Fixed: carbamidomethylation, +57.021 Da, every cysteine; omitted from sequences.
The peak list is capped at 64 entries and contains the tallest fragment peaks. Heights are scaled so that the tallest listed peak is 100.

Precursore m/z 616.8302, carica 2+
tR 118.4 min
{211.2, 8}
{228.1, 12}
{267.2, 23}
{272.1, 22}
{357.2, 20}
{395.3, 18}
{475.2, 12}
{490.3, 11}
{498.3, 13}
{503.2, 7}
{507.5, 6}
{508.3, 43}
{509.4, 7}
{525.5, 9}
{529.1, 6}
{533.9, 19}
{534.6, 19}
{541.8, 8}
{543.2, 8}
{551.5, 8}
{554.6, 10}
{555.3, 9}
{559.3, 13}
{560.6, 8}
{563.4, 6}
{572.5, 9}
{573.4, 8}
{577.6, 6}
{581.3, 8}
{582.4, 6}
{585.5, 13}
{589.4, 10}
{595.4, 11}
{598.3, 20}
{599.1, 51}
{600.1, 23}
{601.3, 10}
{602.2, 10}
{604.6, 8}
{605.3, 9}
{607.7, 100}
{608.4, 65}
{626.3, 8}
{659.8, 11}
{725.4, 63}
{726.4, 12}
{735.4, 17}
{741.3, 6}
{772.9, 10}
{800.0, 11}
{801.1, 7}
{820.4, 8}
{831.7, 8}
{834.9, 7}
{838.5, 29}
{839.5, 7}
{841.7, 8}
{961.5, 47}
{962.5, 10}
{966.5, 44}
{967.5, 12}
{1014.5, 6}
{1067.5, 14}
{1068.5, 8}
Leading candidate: SIAPEQVLQTF (0.99)
Modifications: none
Elemental formula: C56H89N13O18
Calculated mass: 1231.6449 Da
Precursor error: +0.8 ppm
Matched intensity: 52%
Bonds covered: 7 of 10
Protein: Trehalase (TREH, O43280)
Organism: Homo sapiens
Measured neutral mass: 1231.646 Da
Ion assignments:
267.2 → y_2+
395.3 → y_3+
508.3 → y_4+
735.4 → y_6+
961.5 → y_8+
272.1 → b_3+
498.3 → b_5+
626.3 → b_6+
725.4 → b_7+
838.5 → b_8+
966.5 → b_9+
1067.5 → b_10+
589.4 → y_5-H2O+
1014.5 → y_9-H2O+
820.4 → b_8-H2O+
598.3 → a_6+
607.7 → precursor-H2O++
509.4 → y_4+ 13C
726.4 → b_7+ 13C
839.5 → b_8+ 13C
962.5 → y_8+ 13C
967.5 → b_9+ 13C
1068.5 → b_10+ 13C

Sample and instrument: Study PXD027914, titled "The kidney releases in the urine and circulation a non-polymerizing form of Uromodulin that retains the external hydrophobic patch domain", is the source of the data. The sample comes from Homo sapiens. Sample conditions: method: Orbitrap Fusion Lumos, chymotrypsin digest, CID. Protease used: chymotrypsin. Fragmentation method: CID. Fragment m/z values are accurate only to about 0.5.